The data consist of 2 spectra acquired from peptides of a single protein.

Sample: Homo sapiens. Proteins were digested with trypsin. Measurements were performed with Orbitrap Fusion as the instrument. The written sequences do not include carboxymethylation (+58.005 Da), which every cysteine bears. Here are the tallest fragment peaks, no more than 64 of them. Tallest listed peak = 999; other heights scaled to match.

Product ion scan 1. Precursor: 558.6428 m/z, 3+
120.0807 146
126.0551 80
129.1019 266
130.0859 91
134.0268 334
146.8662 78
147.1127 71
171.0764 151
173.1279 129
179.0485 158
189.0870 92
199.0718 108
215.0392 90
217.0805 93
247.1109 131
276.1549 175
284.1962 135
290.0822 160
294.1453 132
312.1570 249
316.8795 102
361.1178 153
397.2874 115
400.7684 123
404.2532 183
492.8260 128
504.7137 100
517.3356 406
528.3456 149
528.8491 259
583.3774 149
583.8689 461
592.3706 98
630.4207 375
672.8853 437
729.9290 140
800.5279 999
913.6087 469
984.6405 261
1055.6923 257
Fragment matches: 147.1127 y1, 276.1549 y2, 404.2532 y3, 517.3356 y4, 630.4207 y5, 800.5279 y7, 400.7684 y7^2+, 913.6087 y8, 984.6405 y9, 492.8260 y9^2+, 1055.6923 y10, 528.3456 y10^2+, 592.3706 y11^2+, 672.8853 y12^2+, 217.0805 b2, 129.1019 y1-H2O, 130.0859 y1-NH3, 583.3774 y11-H2O^2+, 583.8689 y11-NH3^2+, 199.0718 b2-H2O, 312.1570 b3-H2O, 189.0870 a2, 284.1962 internal LGL, 290.0822 internal CQ, 361.1178 internal CQA
Peptide call: ESLCQAALGLILKEK (confident)

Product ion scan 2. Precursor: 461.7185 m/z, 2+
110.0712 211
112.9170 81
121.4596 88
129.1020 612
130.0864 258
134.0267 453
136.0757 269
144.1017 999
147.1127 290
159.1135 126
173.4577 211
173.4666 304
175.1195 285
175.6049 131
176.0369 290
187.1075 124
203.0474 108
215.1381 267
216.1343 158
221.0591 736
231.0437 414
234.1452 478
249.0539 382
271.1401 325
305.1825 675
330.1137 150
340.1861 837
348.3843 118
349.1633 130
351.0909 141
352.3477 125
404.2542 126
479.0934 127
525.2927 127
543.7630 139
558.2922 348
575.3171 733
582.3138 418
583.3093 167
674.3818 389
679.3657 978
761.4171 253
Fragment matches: 147.1127 y1, 234.1452 y2, 305.1825 y3, 404.2542 y4, 575.3171 y6, 674.3818 y7, 761.4171 y8, 249.0539 b2, 129.1020 y1-H2O, 130.0864 y1-NH3, 216.1343 y2-H2O, 558.2922 y6-NH3, 231.0437 b2-H2O, 330.1137 b3-H2O, 134.0267 a1, 221.0591 a2, 159.1135 internal SV-CO, 187.1075 internal SV, 271.1401 internal VNG
Peptide call: CSVNGVASK (confident)

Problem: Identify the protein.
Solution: Methylcrotonoyl-CoA carboxylase subunit alpha, mitochondrial (MCCC1, Q96RQ3).

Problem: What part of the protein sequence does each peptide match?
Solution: ESLCQAALGLILKEK (506-520), CSVNGVASK (600-608).

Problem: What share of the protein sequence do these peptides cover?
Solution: The peptides cover 24 of the 725 residues, i.e. 3%.